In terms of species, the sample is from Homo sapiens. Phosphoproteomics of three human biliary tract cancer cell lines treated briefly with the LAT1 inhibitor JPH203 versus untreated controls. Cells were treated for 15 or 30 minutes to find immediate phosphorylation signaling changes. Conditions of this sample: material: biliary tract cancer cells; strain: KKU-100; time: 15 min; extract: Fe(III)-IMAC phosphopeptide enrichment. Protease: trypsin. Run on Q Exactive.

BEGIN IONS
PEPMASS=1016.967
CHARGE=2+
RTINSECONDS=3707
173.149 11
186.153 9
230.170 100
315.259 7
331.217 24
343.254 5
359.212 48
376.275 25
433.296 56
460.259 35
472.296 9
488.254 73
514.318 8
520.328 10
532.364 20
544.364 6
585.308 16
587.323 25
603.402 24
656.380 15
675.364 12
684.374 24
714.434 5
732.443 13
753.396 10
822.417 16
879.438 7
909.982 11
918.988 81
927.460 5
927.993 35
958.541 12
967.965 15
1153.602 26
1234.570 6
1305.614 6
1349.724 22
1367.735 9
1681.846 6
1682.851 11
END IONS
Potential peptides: {"(tmt)-EEPVS(ph)S(ph)GPEEAVGK(tmt)": "99%"}
Intensity explained: 58% | Cleavages seen: 10 of 13 | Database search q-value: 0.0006 | From protein: Nucleolar protein 56 (NOP56, O00567) | Position in protein: 565-578 | Measured neutral mass: 2031.919 Da
Peak labels:
376.275: y(1)
433.296: y(2)
532.364: y(3)
603.402: y(4)
732.443: y(5)
958.541: y(7)
359.212: b(1)
488.254: b(2)
585.308: b(3)
684.374: b(4)
714.434: y(5)-H2O
753.396: b(5)-H3PO4
331.217: a(1)
460.259: a(2)
656.380: a(4)
230.170: cleaved tag